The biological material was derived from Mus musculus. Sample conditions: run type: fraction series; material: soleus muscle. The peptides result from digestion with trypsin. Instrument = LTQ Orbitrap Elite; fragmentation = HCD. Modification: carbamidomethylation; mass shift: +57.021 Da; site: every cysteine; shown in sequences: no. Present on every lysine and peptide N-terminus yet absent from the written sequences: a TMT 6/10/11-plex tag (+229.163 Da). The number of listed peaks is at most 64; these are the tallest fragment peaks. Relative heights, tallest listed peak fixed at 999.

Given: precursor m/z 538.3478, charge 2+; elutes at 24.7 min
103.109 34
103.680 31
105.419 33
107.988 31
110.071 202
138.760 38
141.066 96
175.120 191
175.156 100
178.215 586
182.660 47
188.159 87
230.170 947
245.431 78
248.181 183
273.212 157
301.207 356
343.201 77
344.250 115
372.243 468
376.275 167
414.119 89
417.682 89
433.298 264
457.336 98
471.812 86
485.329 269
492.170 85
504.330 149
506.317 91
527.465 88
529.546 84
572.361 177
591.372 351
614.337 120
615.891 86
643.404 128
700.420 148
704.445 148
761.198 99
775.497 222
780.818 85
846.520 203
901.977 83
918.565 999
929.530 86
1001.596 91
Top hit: AALSAGK
Chance of being right: 0.99
Other possibilities: -
Mods: only the fixed ones
Monoisotopic mass: 1074.6803 Da
Precursor error: +0.7 ppm
Cleavages seen: 6 of 6
Order not shown by the fragments: none
Identified fragments:
103.109 34 none
103.680 31 none
105.419 33 none
107.988 31 none
110.071 202 none
138.760 38 none
141.066 96 none
175.120 191 none
175.156 100 none
178.215 586 none
182.660 47 none
188.159 87 none
230.170 947 tag ion
245.431 78 none
248.181 183 none
273.212 157 a1
301.207 356 b1
343.201 77 none
344.250 115 a2
372.243 468 b2
376.275 167 y1
414.119 89 none
417.682 89 none
433.298 264 y2
457.336 98 a3
471.812 86 none
485.329 269 b3
492.170 85 none
504.330 149 y3
506.317 91 none
527.465 88 none
529.546 84 none
572.361 177 b4
591.372 351 y4
614.337 120 none
615.891 86 none
643.404 128 b5
700.420 148 b6
704.445 148 y5
761.198 99 none
775.497 222 y6
780.818 85 none
846.520 203 none
901.977 83 none
918.565 999 none
929.530 86 none
1001.596 91 none